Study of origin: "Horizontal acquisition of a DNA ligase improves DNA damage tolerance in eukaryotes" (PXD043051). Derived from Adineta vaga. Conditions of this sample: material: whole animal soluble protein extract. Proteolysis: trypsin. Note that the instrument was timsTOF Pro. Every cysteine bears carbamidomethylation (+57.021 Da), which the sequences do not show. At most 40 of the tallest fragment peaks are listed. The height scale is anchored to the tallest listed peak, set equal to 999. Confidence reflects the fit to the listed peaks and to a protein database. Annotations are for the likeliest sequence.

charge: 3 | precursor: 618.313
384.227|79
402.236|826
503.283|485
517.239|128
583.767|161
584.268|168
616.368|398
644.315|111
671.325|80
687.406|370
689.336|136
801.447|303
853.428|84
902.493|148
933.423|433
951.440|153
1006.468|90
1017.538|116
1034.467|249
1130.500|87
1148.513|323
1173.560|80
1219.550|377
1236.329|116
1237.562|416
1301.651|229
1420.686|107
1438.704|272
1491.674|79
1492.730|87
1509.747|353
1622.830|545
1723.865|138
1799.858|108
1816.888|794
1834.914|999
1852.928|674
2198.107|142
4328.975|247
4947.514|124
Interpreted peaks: 402.236: y4, 503.283: y5 +T, 616.368: y6 +I, 687.406: y7 +A, 801.447: y8 +N, 902.493: y9 +T, 1301.651: y12 +HFD, 1438.704: y13 +H, 1509.747: y14 +A, 1622.830: y15 +I, 1723.865: y16 +T, 689.336: b6, 951.440: b8 +FD, 583.767: b10^2 +TN, 1237.562: b11 +A, 384.227: y4-H2O, 1492.730: y14-NH3, 671.325: b6-H2O, 933.423: b8-H2O, 1034.467: b9-H2O, 1148.513: b10-H2O, 1219.550: b11-H2O, 1852.928: p, 584.268: b10^2+i
First choice: ETIAHHFDTNAITPGTK (high, 99%)
Molecular formula: C81H125N23O27 | Residues the ladder does not order: F7-D8, P14-K17